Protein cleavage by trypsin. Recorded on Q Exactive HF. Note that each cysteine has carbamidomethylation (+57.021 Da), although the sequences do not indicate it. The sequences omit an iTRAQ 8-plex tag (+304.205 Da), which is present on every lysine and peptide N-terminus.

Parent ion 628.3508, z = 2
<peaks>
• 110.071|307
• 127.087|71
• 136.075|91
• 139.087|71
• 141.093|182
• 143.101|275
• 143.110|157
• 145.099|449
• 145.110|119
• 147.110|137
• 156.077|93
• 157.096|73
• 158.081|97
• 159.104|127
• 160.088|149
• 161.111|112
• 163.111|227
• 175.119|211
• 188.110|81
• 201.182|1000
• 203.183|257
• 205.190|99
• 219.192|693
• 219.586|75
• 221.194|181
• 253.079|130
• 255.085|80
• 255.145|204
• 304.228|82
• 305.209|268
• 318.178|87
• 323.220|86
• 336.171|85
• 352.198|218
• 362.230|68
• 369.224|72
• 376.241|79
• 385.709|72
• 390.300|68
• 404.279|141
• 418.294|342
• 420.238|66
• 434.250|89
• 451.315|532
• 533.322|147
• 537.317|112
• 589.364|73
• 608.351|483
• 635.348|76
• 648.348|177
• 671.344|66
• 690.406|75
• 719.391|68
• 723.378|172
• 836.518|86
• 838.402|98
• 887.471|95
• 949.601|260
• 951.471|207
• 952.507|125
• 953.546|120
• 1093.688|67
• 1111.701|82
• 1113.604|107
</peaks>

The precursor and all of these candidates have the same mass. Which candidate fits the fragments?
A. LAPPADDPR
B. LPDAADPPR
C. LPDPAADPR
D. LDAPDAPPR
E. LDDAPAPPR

Chosen: E (LDDAPAPPR). The matched b and y ions number 3 for A, 5 for B, 3 for C, 7 for D and 11 for E.

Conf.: firm, 99%
Fragment matches:
175.119 → y1
255.145 → y2-NH3
352.198 → y3-NH3
369.224 → y3
390.300 → a1
418.294 → b1
533.322 → b2
537.317 → y5
608.351 → y6
648.348 → b3
719.391 → b4
723.378 → y7
838.402 → y8
887.471 → b6